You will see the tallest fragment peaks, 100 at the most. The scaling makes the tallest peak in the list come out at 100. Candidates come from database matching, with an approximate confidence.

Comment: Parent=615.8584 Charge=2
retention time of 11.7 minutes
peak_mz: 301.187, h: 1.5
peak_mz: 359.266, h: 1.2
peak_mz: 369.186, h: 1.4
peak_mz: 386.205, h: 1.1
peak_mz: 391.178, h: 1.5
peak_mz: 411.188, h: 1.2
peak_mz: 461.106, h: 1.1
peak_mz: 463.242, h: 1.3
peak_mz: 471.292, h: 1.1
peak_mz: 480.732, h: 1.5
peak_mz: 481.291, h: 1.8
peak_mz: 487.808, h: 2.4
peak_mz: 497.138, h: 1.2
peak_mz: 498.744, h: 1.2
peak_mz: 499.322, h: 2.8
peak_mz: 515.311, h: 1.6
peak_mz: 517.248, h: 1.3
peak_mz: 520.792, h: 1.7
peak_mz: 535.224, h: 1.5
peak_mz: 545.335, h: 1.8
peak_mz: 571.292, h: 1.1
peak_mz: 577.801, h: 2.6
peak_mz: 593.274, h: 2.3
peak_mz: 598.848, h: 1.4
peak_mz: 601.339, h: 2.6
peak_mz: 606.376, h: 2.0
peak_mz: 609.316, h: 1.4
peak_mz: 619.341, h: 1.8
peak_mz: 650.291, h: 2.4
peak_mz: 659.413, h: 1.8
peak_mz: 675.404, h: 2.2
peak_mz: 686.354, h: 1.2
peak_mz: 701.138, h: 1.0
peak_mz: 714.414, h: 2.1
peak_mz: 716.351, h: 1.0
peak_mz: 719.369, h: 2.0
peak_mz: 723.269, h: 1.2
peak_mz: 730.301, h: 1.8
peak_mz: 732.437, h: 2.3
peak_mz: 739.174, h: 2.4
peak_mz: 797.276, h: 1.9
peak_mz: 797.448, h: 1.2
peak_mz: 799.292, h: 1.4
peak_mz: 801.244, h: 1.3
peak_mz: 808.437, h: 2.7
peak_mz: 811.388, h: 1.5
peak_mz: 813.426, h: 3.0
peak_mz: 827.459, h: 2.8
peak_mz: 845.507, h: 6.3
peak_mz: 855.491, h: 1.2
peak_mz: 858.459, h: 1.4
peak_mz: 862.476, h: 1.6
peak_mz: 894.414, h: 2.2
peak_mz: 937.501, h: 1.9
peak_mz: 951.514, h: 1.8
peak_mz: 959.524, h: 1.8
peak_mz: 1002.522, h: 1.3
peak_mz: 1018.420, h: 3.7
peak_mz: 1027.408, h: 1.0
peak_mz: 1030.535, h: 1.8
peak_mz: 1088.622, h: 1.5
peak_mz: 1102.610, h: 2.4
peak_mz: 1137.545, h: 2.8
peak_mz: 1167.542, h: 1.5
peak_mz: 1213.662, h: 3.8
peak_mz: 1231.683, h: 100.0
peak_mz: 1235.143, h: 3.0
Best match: AADKLGSTQIVK
Certainty: 0.90
Close rivals: -
Chemical formula: C53H95N15O18 | Calculated monoisotopic mass: 1229.6980 Da | Error: +3.5 ppm | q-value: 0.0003 | From protein: BPI fold-containing family B member 1 (BPIFB1, Q8TDL5) | Measured neutral mass: 1229.702 Da
Peaks accounted for: y3 359.27 | b4 386.21 | y6 675.40 | y7-H2O 714.41 | y7 732.44 | y8 845.51 | y10 1088.62

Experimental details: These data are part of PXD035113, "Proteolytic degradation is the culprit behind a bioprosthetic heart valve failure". Species sampled: Homo sapiens. The digestion used trypsin. The instrument in this experiment was maXis.